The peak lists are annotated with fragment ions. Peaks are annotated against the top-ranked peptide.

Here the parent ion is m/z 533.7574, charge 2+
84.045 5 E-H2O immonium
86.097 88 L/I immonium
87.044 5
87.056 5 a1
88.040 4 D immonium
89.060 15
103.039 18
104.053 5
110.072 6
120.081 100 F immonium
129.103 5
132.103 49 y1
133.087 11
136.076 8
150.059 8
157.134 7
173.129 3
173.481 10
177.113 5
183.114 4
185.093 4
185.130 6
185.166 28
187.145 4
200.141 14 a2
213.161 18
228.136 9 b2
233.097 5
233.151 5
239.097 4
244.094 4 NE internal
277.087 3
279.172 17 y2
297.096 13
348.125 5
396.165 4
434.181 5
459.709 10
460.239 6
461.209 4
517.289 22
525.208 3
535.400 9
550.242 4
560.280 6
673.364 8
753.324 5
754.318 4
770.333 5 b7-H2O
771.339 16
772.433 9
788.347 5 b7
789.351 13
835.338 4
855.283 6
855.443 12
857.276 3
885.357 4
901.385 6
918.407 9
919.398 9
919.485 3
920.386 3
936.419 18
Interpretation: NLNEDTTFL
ID confidence: 0.85
Other contenders: none in contention
Elemental formula: C46H71N11O18; Calculated monoisotopic mass: 1065.4979 Da; Mass error: +2.2 ppm; Matched intensity: 43%; Backbone bonds with an ion: 3 of 8; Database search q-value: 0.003; Species: Homo sapiens; Measured neutral mass: 1065.500 Da; Order not fixed by the main ion series: N1-L2, N3-T7

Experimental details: The sample comes from Homo sapiens. Conditions of this sample: run type: fraction series; strain: SK-N-MC expressing HLA-A*02:01; material: cells; health: Ewing sarcoma; treatment: interferon gamma; dose: 100 IU/mL; time: 24 h; extract: HLA class I peptides (bb7.2 immunoprecipitation); fraction: 2. No enzymatic digestion preceded the measurement of these peptides. Fragmentation by HCD; spectra measured on Orbitrap Fusion.